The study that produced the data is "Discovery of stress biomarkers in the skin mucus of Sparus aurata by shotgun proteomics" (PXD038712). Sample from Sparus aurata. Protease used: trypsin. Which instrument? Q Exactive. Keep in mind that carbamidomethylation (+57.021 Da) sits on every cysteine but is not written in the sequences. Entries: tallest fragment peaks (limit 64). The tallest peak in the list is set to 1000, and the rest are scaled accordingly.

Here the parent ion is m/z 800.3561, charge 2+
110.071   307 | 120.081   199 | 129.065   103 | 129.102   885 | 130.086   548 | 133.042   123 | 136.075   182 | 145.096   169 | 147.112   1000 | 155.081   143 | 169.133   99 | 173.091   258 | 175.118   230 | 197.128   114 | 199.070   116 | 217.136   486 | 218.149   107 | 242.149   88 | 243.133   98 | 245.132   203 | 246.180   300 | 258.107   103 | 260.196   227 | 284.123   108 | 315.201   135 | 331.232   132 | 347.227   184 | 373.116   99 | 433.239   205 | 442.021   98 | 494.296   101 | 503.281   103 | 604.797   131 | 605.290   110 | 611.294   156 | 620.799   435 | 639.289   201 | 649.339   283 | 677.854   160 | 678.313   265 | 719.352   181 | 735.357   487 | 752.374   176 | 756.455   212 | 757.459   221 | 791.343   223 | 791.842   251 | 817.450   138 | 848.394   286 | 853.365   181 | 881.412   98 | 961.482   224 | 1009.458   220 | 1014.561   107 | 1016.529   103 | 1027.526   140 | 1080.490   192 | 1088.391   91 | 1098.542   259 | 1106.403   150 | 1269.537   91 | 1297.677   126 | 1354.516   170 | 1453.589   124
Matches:
1. EDDGTGDRMEFTVK (confidence 90%)
PTMs: none; Chemical formula: C65H102N18O27S; Monoisotopic mass: 1598.6883 Da; Mass error: +5.9 ppm; Intensity explained: 37%; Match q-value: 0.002; Protein match: Alanine--tRNA ligase (AARS, A0A671VHR4); Species: Sparus aurata; Neutral mass: 1598.698 Da
Marked peaks:
147.112	y1
246.180	y2
347.227	y3
494.296	y4
620.799	y11^2+
678.313	y12^2+
1106.403	b10
1354.516	b12
1453.589	b13
129.102	y1-H2O
130.086	y1-NH3
1088.391	b10-H2O
791.343	precursor-H2O^2+
791.842	precursor-NH3^2+
120.081	Imm-F